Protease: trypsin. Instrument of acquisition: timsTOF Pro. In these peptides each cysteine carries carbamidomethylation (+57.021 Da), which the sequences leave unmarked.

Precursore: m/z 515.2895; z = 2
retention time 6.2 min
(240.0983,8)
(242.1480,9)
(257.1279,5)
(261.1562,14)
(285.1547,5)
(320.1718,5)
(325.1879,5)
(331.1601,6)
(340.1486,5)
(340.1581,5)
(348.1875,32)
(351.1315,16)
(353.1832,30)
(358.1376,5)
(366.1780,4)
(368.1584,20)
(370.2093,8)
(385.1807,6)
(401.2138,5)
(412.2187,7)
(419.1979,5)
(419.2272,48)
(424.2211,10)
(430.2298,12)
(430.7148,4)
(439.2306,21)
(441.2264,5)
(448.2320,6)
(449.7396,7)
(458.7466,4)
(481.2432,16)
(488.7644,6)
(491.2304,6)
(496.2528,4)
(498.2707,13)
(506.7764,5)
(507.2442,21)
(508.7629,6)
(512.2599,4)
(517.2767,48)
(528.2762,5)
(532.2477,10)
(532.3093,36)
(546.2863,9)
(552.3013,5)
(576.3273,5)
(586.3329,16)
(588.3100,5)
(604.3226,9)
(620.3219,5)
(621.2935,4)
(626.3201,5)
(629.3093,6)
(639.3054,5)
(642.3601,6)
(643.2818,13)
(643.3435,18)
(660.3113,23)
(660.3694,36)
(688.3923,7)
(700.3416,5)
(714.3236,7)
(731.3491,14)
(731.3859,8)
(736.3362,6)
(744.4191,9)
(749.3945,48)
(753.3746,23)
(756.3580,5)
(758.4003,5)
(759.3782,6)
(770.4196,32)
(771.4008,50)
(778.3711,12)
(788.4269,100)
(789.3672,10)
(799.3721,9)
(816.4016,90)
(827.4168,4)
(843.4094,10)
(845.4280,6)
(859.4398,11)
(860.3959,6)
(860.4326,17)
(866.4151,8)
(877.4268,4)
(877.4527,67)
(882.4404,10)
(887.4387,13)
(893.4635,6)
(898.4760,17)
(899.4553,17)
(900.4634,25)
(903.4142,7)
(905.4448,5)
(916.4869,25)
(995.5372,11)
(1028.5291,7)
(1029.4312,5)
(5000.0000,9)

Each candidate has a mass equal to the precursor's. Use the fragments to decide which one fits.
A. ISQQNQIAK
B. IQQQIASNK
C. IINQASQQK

Choice B, IQQQIASNK. Matching the b and y ions to the spectrum gives 2 for A, 11 for B and 2 for C.

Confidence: firm
Peaks accounted for: 242.15 (b(2)) | 261.16 (y(2)) | 331.16 (y(3)-NH3) | 348.19 (y(3)) | 353.18 (b(3)-NH3) | 370.21 (b(3)) | 385.18 (QQQ internal) | 401.21 (y(4)-H2O) | 419.23 (y(4)) | 449.74 (y(8)-H2O^2) | 458.75 (y(8)^2) | 481.24 (b(4)-NH3) | 498.27 (b(4)) | 506.78 (prec-NH3^2) | 532.31 (y(5)) | 642.36 (y(6)-H2O) | 643.34 (y(6)-NH3) | 660.37 (y(6)) | 770.42 (y(7)-H2O) | 771.40 (y(7)-NH3) | 788.43 (y(7)) | 898.48 (y(8)-H2O) | 899.46 (y(8)-NH3) | 916.49 (y(8))